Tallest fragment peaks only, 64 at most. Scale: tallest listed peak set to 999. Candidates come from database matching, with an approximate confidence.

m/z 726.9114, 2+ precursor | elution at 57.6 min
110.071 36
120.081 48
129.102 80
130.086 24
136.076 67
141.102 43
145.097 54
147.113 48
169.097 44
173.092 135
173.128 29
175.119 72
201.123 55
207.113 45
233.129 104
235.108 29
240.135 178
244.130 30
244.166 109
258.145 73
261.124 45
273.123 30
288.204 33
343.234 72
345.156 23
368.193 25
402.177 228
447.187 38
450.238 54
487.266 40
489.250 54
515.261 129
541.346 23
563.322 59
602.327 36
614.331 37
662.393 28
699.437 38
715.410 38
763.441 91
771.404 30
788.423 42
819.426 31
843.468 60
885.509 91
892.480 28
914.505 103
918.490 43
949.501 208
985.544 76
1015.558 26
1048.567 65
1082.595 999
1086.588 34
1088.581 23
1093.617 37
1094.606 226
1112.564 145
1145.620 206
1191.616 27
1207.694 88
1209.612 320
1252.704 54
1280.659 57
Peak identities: 175.119 (y1 +R) | 602.327 (y5) | 715.410 (y6 +I) | 843.468 (y7 +Q) | 914.505 (y8 +A) | 985.544 (y9 +A) | 1082.595 (y10 +P) | 1252.704 (y12 +GL) | 201.123 (b2 +VT) | 258.145 (b3 +G) | 240.135 (b3-H2O) | 173.128 (a2) | 368.193 (int PAAQ)
Putative peptide: VTGLPAAQIQEVAR
Conf.: confident
Molecular formula: C63H109N19O20 | Error: -0.9 ppm | Intensity explained: 33% | Order not fixed by the main ion series: V1-T2, Q10-A13

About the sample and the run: Proteolysis: trypsin. The instrument in this experiment was Orbitrap Exploris 480.